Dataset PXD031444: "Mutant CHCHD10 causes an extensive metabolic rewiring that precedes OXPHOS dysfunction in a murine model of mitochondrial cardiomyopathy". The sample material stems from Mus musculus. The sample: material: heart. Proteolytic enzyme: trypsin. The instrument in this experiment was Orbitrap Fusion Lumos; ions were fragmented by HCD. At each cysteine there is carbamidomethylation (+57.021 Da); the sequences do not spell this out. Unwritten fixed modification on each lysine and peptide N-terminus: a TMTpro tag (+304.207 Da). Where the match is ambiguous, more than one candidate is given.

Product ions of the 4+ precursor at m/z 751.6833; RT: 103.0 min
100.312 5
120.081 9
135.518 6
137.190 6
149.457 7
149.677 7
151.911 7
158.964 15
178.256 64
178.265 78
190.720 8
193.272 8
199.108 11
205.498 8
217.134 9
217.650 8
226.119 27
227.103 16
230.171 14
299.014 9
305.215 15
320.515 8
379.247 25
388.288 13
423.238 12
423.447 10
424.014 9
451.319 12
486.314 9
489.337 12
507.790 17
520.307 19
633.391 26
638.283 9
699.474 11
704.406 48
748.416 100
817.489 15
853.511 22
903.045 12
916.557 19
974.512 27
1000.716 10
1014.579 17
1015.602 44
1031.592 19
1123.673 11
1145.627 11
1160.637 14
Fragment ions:
y3 +FTR: 423.238
y6 +PLA: 704.406
y7 +L: 817.489
y8 +V: 916.557
y9 +D: 1031.592
y10 +E: 1160.637
y12²⁺ +KL: 853.511
y13²⁺ +V: 903.045
y15²⁺ +PQ: 1015.602
b3 +GSA: 520.307
b4 +L: 633.391
b5 +D: 748.416
b7 +PE: 974.512
y9-NH3: 1014.579
y9-NH3²⁺: 507.790
int(PE-CO): 199.108
int(PQ): 226.119
int(PE): 227.103
immonium F: 120.081
intact tag: 305.215
First choice: GSALDPEPQVKLEDVLPLAFTR
Chance of being right: 0.99
Other candidates: none close
Mods: only the fixed ones; Molecular formula: C124[13C]14H225N29[15N]4O40; Calculated monoisotopic mass: 3002.6938 Da; Precursor mass error: +3.4 ppm; Intensity explained: 54%; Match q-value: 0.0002; Organism: Mus musculus